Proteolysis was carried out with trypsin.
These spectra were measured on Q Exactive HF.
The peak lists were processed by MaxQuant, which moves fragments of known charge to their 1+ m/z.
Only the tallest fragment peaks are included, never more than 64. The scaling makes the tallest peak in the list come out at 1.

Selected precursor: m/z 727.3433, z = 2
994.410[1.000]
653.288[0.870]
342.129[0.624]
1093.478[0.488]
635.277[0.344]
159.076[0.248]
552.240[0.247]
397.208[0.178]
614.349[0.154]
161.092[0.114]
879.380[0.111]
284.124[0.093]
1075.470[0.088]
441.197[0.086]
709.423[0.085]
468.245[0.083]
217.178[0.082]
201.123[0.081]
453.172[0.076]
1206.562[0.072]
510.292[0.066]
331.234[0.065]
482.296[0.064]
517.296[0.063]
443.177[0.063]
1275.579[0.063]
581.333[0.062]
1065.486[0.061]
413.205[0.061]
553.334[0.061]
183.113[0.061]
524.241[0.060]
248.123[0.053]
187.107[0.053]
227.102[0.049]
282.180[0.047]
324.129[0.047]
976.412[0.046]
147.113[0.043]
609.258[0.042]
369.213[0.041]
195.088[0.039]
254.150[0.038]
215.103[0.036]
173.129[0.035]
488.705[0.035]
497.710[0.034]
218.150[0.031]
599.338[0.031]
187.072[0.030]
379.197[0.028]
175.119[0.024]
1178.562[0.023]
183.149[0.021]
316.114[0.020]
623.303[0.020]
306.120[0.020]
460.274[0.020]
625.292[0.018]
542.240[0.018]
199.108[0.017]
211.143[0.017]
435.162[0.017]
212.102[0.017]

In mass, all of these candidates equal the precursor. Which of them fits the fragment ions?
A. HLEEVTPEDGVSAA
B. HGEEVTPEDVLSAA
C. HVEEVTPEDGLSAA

B; HGEEVTPEDVLSAA. Matches (b and y ions) = 3 for A, 13 for B and 4 for C.

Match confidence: 99%
Peak annotations:
159.076: internal SA
161.092: y2
173.129: internal VT-CO
183.113: internal VT-H2O
187.072: internal GE
187.107: internal DV-CO
195.088: b2
199.108: internal TP
201.123: internal VT
215.103: internal DV
227.102: internal PE
248.123: y3
306.120: b3-H2O
316.114: internal GEE
324.129: b3
342.129: internal PED
435.162: b4-H2O
441.197: internal PEDV
443.177: internal TPED
453.172: b4
460.274: y5
488.705: b9-H2O(2+)
497.710: b9(2+)
552.240: b5
625.292: a6
635.277: b6-H2O
653.288: b6
879.380: b8
994.410: b9
1065.486: a10
1075.470: b10-H2O
1093.478: b10
1178.562: a11
1206.562: b11
1275.579: b12-H2O